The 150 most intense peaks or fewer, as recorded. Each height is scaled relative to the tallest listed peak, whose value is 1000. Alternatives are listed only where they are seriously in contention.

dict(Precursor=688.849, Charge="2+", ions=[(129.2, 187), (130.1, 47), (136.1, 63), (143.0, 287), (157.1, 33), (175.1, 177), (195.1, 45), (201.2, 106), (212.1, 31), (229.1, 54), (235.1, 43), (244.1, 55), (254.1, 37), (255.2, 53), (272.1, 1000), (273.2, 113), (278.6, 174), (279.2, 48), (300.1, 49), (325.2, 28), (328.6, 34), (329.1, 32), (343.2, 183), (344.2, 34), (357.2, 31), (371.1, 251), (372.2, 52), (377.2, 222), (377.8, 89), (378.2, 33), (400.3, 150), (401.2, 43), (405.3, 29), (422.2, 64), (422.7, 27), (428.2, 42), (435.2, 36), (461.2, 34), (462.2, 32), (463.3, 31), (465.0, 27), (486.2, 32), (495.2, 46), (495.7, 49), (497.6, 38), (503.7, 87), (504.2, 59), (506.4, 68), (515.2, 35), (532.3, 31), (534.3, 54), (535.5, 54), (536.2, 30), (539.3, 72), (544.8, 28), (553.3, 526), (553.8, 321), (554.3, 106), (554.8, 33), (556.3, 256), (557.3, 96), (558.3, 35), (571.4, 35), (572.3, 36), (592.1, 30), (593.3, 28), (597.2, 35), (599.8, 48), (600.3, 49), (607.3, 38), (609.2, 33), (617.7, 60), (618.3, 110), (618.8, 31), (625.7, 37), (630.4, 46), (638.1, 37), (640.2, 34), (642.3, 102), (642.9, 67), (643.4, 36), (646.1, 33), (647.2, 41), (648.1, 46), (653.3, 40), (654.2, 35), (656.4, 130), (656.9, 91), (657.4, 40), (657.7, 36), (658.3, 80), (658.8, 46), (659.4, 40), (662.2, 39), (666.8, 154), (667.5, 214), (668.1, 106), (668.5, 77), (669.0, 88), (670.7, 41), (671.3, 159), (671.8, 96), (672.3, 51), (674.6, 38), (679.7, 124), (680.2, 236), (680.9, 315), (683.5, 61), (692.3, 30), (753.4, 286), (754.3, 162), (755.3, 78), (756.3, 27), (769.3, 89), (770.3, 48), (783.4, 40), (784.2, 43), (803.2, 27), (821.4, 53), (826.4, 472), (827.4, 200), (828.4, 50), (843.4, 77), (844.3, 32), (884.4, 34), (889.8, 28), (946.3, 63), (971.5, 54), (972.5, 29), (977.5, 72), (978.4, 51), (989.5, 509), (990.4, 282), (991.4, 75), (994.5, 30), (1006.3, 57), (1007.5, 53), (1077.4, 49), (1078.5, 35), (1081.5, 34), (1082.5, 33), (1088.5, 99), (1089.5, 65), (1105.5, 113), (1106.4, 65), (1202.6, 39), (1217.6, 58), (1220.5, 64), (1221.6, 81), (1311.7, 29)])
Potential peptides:
1. AAEVYGTERQPR: 99%
Elemental formula: C58H93N19O20 | Theoretical neutral mass: 1375.6844 Da | Explained intensity: 44% | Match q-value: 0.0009 | Protein match: Lactotransferrin (LTF, P02788) | Neutral mass: 1375.683 Da | Termini: one end was not made by the enzyme
Assigned peaks:
ion	m/z
y(1)	175.1
y(3)	400.3
y(4)	556.3
y(7)	843.4
y(8) 2+	503.7
y(10) 2+	618.3
b(2)	143.0
b(4)	371.1
b(5)	534.3
b(7)	692.3
b(8)	821.4
b(9)	977.5
b(11)	1202.6
y(1)-H2O	157.1
y(4)-NH3	539.3
y(6)-NH3	769.3
y(7)-NH3	826.4
y(8)-NH3	989.5
y(10)-NH3	1217.6
b(10)-NH3	1088.5
a(3)	244.1
a(4)	343.2
y(2) or b(3)	272.1
y(9) 2+ or b(10) 2+	553.3
y(9) or b(10)	1105.5
p-H2O 2+	679.7
imm Y	136.1
b(4) 13C	372.2
y(3) 13C	401.2
y(4) 13C	557.3
y(6)-NH3 13C	770.3
y(7)-NH3 13C	827.4
y(7) 13C	844.3
b(9) 13C	978.4
y(8)-NH3 13C	990.4
b(10)-NH3 13C	1089.5

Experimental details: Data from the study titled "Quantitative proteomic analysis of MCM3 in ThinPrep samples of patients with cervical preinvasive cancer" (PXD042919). organism=Homo sapiens. Experimental condition: material: cervical cytology cells (ThinPrep liquid-based sample); method: Orbitrap Fusion Lumos, DDA. The proteins had been digested by trypsin. MS2 resolution: low (0.5 m/z tolerance).